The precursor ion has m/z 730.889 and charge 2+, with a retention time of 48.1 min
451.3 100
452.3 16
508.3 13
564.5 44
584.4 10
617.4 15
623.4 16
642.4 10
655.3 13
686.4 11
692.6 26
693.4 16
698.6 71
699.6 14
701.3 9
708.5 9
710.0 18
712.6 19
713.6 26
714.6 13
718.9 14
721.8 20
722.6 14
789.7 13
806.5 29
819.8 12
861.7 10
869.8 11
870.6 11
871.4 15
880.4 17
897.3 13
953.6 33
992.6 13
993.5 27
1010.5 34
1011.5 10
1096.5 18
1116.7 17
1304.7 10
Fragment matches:
  451.3 y1
  564.5 y2
  692.6 y3
  806.5 y4
  953.6 y5
  1116.7 y6
  623.4 y7^2
  508.3 b4
  655.3 b5
  897.3 b7
  1010.5 b8
  880.4 b7-NH3
  992.6 b8-H2O
  993.5 b8-NH3
  721.8 precursor-H2O^2
  452.3 y1 isotope
  1011.5 b8 isotope
Candidate: NTEYFNQLK(+304.21)
Confidence: 0.99
PTMs: a TMTpro tag on K9; Chemical formula: C60[13C]7H102N14[15N]2O20; Cleavages seen: 7 of 8; From protein: Cytosolic 5'-nucleotidase 3A (NT5C3A, Q9H0P0); Precursor neutral mass: 1459.763 Da; Order taken from the database: N1-T2

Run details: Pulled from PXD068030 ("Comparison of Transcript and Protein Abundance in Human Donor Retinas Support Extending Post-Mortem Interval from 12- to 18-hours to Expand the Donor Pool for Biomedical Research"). Origin (species): Homo sapiens. Recorded for this sample: material: retina (macular punch inferior to fovea); mixed in multiplex: post-mortem interval 12 h and 18 h, 7 donors; fraction: high pH fraction 21% acetonitrile. Proteolysis: trypsin. The spectra come from Orbitrap Eclipse, and fragmentation was by CID. The fragment scans are low resolution (about ±0.5 m/z).